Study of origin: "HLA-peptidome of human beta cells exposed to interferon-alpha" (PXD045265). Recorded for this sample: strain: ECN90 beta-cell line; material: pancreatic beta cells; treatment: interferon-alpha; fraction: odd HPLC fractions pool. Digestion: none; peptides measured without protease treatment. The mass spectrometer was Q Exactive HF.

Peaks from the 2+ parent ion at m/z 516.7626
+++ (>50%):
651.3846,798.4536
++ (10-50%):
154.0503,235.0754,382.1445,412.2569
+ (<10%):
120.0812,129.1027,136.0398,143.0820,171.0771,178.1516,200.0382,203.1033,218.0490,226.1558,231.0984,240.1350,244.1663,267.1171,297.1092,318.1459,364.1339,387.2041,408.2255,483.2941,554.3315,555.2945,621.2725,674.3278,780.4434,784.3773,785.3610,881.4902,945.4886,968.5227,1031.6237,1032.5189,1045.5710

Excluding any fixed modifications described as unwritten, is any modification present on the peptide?
Reportable modification: yes; oxidation on M2.

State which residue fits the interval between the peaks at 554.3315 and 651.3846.
Observed 97.0531, residue mass 97.0528, matched to proline (P).

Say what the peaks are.
F immonium (120.0812) | y1-18 (129.1027) | int AA (143.0820) | b2-64 (171.0771) | y2-18 (226.1558) | b2 (235.0754) | int PAA (240.1350) | y2 (244.1663) | b3-64 (318.1459) | b3-18 (364.1339) | b3 (382.1445) | int FPAA (387.2041) | int PAAPA (408.2255) | y4 (412.2569) | y5 (483.2941) | y6 (554.3315) | b6 (621.2725) | y7 (651.3846) | y8 (798.4536) | y9-64 (881.4902) | y9 (945.4886) | precursor (1032.5189)

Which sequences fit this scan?
SM(ox)FPAAPAPK (99%)

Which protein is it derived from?
RNA-binding protein 47 (RBM47, A0AV96), residues 454 to 463.

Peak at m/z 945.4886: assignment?
Identity of m/z 945.4886: y9 - the last 9 residues (MFPAAPAPK), charge 1+.

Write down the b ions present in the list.
b2, b3 and b6.